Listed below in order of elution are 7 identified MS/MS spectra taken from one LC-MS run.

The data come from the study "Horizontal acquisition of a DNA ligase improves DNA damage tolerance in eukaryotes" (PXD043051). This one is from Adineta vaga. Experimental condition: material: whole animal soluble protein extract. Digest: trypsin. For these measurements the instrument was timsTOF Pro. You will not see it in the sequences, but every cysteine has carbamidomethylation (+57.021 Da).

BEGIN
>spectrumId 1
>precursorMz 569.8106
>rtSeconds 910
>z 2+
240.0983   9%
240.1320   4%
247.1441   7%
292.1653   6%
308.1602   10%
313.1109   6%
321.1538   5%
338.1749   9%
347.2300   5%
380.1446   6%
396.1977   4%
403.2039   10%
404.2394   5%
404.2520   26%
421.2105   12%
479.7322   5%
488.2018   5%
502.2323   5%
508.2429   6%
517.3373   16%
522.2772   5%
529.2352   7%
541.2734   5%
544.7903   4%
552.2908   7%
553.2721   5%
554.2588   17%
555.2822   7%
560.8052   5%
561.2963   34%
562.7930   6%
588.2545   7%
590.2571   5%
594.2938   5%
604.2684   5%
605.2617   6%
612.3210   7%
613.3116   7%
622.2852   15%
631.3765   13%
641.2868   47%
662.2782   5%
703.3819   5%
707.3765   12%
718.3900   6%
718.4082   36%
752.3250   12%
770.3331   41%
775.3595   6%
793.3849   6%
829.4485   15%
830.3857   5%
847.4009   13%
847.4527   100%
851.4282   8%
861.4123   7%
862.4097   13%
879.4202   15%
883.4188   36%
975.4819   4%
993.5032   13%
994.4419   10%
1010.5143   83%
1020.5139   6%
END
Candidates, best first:
  KYESNLGSLK	0.99
Assignments:
y3 347.2300
y4 404.2520
y5 517.3373
y6 631.3765
y7 718.4082
y8 847.4527
y9 1010.5143
b2 292.1653
b3 421.2105
b4 508.2429
b5 622.2852
b8 879.4202
y8-H2O 829.4485
y9-NH3 993.5032
b3-H2O 403.2039
b5-H2O 604.2684
b5-NH3 605.2617
b7-NH3 775.3595
b8-H2O 861.4123
b8-NH3 862.4097
b9-NH3 975.4819
a5 594.2938
a8 851.4282
parent-H2O++ 560.8052
parent-NH3++ 561.2963
int. YES 380.1446

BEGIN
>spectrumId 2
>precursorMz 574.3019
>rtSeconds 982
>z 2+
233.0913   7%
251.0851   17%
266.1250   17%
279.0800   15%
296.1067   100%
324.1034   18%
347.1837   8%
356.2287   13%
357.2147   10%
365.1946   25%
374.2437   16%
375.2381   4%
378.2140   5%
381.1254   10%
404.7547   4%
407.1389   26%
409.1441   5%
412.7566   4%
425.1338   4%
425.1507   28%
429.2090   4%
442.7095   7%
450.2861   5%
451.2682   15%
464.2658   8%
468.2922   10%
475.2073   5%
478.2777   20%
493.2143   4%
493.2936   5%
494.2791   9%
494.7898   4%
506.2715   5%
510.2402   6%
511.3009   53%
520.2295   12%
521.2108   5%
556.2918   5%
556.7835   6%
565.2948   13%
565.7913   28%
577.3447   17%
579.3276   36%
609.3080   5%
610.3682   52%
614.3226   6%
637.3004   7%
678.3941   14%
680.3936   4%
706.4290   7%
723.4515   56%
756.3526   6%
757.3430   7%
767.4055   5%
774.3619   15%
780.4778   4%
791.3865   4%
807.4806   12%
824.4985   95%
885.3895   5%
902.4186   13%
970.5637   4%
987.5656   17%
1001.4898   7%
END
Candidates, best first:
  CYTLVHQVK	0.99
Assignments:
y3 374.2437
y4 511.3009
y5 610.3682
y6 723.4515
y7 824.4985
y7++ 412.7566
y8 987.5656
y8++ 494.2791
b2 324.1034
b3 425.1507
b5 637.3004
b6 774.3619
b7 902.4186
b8 1001.4898
y3-H2O 356.2287
y3-NH3 357.2147
y6-NH3 706.4290
y7-NH3 807.4806
b3-H2O 407.1389
b4-H2O 520.2295
b6-H2O 756.3526
b7-NH3 885.3895
b7-H2O++ 442.7095
a2 296.1067
a5 609.3080
parent-H2O++ 565.2948
parent-NH3++ 565.7913
int. HQ 266.1250
int. VHQ 365.1946
int. TLVH 451.2682
int. VHQV 464.2658
int. LVHQ 478.2777

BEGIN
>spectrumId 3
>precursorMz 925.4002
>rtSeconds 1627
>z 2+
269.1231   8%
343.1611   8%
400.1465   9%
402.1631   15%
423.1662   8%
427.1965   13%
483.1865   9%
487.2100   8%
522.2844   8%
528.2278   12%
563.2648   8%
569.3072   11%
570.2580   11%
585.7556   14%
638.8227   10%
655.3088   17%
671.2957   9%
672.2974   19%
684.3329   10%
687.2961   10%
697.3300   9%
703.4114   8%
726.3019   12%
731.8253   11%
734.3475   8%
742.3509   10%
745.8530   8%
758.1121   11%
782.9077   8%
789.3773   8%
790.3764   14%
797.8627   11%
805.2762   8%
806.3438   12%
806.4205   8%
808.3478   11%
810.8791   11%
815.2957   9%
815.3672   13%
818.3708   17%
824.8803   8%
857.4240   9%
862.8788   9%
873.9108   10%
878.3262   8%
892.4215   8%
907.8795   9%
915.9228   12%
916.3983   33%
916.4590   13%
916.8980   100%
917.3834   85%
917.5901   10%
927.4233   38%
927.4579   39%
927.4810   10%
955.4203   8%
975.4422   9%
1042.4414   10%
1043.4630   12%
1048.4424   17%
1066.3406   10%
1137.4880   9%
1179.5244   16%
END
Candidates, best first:
  QMYTFHSHYYTSER	0.90
Assignments:
y5 655.3088
y6 818.3708
y7 955.4203
y8 1042.4414
y9 1179.5244
b3 423.1662
b5 671.2957
b6 808.3478
parent-H2O++ 916.3983
parent-NH3++ 916.8980

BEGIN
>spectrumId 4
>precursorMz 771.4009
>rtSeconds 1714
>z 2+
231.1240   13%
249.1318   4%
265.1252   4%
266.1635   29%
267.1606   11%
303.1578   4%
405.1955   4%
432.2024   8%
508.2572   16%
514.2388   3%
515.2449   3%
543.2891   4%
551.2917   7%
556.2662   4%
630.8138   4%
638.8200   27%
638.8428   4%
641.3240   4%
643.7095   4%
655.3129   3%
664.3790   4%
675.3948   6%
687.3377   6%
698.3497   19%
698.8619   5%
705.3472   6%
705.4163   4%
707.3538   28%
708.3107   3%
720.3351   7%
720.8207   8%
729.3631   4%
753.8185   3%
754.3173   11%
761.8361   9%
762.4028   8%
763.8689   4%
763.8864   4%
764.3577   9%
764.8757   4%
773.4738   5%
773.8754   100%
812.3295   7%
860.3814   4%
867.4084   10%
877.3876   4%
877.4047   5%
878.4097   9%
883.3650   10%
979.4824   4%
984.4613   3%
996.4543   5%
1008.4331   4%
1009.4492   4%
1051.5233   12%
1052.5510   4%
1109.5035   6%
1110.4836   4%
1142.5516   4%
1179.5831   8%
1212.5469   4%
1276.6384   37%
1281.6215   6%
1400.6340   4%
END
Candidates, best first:
  KHPQALLMDTTMR	0.99
Assignments:
y4 508.2572
y6 754.3173
y7 867.4084
y9 1051.5233
y10 1179.5831
y11 1276.6384
y11++ 638.8200
y12++ 707.3538
b2 266.1635
b6 675.3948
y12-H2O++ 698.3497
b2-NH3 249.1318
parent-H2O++ 762.4028

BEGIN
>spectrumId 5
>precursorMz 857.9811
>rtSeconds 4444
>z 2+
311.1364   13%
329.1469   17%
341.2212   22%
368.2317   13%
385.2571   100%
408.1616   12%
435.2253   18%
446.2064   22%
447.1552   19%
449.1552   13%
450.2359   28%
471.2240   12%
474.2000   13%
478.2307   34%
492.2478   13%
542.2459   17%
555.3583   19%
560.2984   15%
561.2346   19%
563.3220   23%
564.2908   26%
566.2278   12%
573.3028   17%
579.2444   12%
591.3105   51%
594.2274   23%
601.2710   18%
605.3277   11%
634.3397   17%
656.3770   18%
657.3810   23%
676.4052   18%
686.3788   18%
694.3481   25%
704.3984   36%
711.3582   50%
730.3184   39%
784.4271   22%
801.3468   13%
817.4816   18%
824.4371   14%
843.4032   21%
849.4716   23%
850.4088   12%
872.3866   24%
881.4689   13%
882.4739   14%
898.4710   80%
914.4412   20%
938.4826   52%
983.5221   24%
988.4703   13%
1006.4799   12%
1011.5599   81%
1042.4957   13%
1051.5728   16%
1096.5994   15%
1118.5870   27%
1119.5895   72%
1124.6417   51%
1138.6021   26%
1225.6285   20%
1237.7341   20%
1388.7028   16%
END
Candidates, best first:
  GVTGYLIINNDGIPIR	0.90
Assignments:
y3 385.2571
y5 555.3583
y7 784.4271
y8 898.4710
y9 1011.5599
y10 1124.6417
y11 1237.7341
b5 478.2307
b6 591.3105
b7 704.3984
b8 817.4816
y3-NH3 368.2317
b6-H2O 573.3028
b7-H2O 686.3788
a5 450.2359
a6 563.3220
a7 676.4052
parent-NH3++ 849.4716
int. TGYL 435.2253
Likely co-fragmented peptide: ADMEFPTTYPFAPPK, charge 2, m/z 856.41; its peaks: y3 341.2212, b4 447.1552, y6 656.3770, y10 1118.5870

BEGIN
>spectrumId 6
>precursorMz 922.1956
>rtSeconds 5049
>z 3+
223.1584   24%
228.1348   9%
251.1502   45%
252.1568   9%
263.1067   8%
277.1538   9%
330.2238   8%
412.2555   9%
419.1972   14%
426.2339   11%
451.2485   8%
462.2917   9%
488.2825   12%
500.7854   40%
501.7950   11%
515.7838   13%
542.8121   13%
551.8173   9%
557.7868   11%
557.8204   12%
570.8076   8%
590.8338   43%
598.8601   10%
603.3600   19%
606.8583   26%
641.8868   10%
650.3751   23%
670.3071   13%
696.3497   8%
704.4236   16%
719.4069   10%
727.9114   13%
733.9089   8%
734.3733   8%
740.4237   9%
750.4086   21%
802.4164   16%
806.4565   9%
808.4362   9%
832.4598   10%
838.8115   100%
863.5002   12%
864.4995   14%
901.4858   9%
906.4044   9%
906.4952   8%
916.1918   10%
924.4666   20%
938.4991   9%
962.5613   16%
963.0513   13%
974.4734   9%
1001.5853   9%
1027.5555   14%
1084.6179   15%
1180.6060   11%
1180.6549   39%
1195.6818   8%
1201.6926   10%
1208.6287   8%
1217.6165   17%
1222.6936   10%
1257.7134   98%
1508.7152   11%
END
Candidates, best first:
  HLPPQTQVVLVSATLPHEILEITTK	0.90
Assignments:
y4 462.2917
y6 704.4236
y10 1180.6549
y10++ 590.8338
y22+++ 806.4565
y23++ 1257.7134
y23+++ 838.8115
b2 251.1502
b7 802.4164
b8 901.4858
b8++ 451.2485
b9++ 500.7854
b11++ 606.8583
b12++ 650.3751
b11-NH3 1195.6818
b14-NH3++ 727.9114
a2 223.1584
parent-H2O+++ 916.1918
int. QV 228.1348

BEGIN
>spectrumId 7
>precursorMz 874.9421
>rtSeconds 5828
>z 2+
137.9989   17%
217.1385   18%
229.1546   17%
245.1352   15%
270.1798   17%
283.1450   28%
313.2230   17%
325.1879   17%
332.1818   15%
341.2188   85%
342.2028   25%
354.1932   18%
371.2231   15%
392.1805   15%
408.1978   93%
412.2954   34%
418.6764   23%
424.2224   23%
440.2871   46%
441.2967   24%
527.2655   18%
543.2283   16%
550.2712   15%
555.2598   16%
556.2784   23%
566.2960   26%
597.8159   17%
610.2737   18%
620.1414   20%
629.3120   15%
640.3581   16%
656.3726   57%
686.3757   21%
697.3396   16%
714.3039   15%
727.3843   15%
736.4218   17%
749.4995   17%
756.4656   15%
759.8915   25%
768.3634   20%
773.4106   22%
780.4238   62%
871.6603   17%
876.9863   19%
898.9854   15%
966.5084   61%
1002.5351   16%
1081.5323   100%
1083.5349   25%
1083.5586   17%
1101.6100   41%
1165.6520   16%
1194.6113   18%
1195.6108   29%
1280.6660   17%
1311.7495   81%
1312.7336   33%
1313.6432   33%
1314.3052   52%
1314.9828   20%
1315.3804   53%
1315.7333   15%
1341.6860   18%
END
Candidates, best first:
  IMYFLDWDTLLYR	0.99
Assignments:
y6 780.4238
y7 966.5084
y8 1081.5323
y9 1194.6113
y9++ 597.8159
y10 1341.6860
b2 245.1352
b3 408.1978
b4 555.2598
a2 217.1385
a4 527.2655
int. YFL 424.2224